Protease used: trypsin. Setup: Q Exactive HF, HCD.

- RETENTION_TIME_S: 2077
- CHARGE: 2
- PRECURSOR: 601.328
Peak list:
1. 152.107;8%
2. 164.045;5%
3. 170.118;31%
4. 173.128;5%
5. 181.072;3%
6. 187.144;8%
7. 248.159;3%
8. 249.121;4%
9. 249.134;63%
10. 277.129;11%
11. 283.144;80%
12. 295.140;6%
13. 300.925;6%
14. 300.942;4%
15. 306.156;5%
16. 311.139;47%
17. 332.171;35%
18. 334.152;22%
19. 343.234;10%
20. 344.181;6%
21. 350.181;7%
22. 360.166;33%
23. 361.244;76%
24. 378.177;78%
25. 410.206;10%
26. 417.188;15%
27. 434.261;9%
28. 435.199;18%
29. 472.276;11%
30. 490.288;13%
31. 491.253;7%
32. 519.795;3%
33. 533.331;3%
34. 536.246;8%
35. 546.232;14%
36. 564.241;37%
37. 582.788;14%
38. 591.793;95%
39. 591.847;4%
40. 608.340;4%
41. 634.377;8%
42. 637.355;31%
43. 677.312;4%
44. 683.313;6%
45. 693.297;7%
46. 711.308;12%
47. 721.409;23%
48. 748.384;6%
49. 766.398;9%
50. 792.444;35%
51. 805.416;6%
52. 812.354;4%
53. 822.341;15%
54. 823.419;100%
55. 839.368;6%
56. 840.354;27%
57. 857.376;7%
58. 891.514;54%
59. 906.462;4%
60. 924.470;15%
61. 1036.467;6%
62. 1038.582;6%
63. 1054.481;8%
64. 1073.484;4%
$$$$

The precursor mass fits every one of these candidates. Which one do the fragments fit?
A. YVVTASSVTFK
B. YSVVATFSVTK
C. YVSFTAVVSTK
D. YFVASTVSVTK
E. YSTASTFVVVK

D
In terms of matched b and y ions, the counts are 2 for A, 4 for B, 5 for C, 11 for D and 2 for E.

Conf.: very high, 99%
Assignments:
| m/z | ion |
|---|---|
| 248.159 | y2 |
| 283.144 | a2 |
| 311.139 | b2 |
| 410.206 | b3 |
| 434.261 | y4 |
| 519.795 | y10++ |
| 533.331 | y5 |
| 634.377 | y6 |
| 721.409 | y7 |
| 792.444 | y8 |
| 891.514 | y9 |
| 1038.582 | y10 |